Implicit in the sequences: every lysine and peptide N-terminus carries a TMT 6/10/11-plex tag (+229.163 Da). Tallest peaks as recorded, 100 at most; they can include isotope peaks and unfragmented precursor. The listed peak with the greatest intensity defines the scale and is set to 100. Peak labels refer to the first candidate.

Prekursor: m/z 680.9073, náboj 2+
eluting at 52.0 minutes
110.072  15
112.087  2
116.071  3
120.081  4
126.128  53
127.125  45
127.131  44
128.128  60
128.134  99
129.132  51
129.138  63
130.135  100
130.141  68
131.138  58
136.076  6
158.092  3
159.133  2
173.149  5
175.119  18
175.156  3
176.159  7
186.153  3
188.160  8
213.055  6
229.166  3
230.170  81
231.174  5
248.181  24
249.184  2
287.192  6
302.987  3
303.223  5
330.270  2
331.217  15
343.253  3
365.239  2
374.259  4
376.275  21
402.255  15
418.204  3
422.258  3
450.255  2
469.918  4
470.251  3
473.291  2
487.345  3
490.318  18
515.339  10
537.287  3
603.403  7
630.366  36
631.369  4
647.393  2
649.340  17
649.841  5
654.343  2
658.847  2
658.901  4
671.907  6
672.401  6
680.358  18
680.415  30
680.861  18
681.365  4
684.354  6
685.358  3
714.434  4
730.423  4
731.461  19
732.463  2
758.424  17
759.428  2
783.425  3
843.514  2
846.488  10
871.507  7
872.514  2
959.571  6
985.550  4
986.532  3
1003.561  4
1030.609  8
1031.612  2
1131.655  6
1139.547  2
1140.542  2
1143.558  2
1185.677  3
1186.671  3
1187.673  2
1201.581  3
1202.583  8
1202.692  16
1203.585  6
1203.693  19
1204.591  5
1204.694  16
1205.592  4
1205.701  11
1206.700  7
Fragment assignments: 130.14 is tag reporter | 128.13 is tag reporter | 230.17 is cleaved tag | 130.14 is tag reporter | 129.14 is tag reporter | 128.13 is tag reporter | 131.14 is tag reporter | 126.13 is tag reporter | 129.13 is tag reporter | 127.13 is tag reporter | 127.13 is tag reporter | 630.37 is b4 | 376.28 is y1 | 731.46 is y4 | 490.32 is y2 | 758.42 is b5 | 402.26 is b2 | 331.22 is b1 | 846.49 is y5 | 515.34 is b3 | 1030.61 is y7 | 603.40 is y3 | 871.51 is b6 | 959.57 is y6 | 671.91 is precursor-H2O²⁺ | 231.17 is cleaved tag+i | 303.22 is a1 | 985.55 is b7 | 714.43 is y4-NH3 | 631.37 is b4+i | 374.26 is a2 | 487.35 is a3 | 872.51 is b6+i | 473.29 is y2-NH3 | 759.43 is b5+i | 1031.61 is y7+i | 843.51 is a6 | 732.46 is y4+i
Peptide: TALDQINK
Conf.: 99%
Modifications: only the fixed ones
Calculated monoisotopic mass: 1359.8128 Da
Explained intensity: 71%
Cleavages seen: 7 of 7
Order not fixed by the main ion series: none

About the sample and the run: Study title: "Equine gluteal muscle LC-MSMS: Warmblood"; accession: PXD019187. Organism(s): Equus caballus. The sample: strain: Warmblood; material: gluteus medius muscle; mixed groups: myofibrillar myopathy and control horses in one TMT10 set; extract: RIPA buffer protein extract, tryptic peptides. The enzyme used for digestion was trypsin. Instrument used: Q Exactive HF.